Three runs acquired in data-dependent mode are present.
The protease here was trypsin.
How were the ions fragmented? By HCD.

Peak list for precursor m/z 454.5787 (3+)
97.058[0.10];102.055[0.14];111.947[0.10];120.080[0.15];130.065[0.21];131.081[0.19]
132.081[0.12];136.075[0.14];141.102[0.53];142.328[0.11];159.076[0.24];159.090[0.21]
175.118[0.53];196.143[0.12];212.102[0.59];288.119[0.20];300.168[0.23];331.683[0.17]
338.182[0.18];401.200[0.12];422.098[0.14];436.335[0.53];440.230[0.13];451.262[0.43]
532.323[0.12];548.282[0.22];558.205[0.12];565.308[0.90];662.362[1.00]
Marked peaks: 175.118: y1, 338.182: y2, 451.262: y3, 565.308: y4, 662.362: y5, 331.683: y5²⁺, 300.168: b2, 548.282: y4-NH3, 440.230: b4-H2O, 131.081: internal-SA-CO, 159.076: internal-SA, 212.102: internal-PN, 288.119: internal-SAE, 401.200: internal-SAEI, 102.055: imm(E), 136.075: imm(Y), 159.090: imm(W)
Peptide call: LWSAEIPNIYR
P(correct): 50%
Also possible: LWSAEIPNLYR [50%]
These differ only by I and L, which have the same mass.